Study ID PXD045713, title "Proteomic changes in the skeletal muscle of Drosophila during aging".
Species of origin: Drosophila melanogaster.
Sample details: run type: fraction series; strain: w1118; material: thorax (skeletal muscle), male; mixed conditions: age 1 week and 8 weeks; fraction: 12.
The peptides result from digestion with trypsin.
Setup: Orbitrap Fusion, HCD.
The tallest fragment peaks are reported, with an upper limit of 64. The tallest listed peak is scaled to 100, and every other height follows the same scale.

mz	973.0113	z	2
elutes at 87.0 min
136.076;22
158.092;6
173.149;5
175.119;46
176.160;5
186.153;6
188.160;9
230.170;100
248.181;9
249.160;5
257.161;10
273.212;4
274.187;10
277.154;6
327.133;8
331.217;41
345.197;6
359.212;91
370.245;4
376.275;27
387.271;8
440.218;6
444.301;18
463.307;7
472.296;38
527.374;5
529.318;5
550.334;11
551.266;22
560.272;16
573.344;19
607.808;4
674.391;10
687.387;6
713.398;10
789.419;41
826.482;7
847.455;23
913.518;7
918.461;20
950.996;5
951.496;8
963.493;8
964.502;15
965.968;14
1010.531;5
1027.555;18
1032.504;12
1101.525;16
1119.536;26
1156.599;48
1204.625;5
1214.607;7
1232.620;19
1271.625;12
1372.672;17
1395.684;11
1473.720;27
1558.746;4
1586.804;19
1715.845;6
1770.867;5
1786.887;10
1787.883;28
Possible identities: {"(tmt)-EITTDENSLYYIVR": 0.99}
Monoisotopic mass: 1944.0043 Da
Matched intensity: 77%
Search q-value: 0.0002
Precursor neutral mass: 1944.008 Da
Stretches of unproven order: none
Peak assignments: y1 (175.119), y2 (274.187), y3 (387.271), y4 (550.334), y5 (713.398), y6 (826.482), y7 (913.518), y8 (1027.555), y9 (1156.599), y10 (1271.625), y11 (1372.672), y12 (1473.720), y13 (1586.804), b1 (359.212), b2 (472.296), b3 (573.344), b4 (674.391), b5 (789.419), b6 (918.461), b7 (1032.504), b8 (1119.536), b9 (1232.620), b10 (1395.684), b11 (1558.746), y1-NH3 (158.092), y2-NH3 (257.161), y3-NH3 (370.245), y8-NH3 (1010.531), b8-H2O (1101.525), b9-H2O (1214.607), a1 (331.217), a2 (444.301), a9 (1204.625), parent-NH3^2+ (964.502), int(LY-CO) (249.160), int(LY) (277.154), int(YY) (327.133), int(LYY) (440.218), Y immonium (136.076), whole tag (230.170)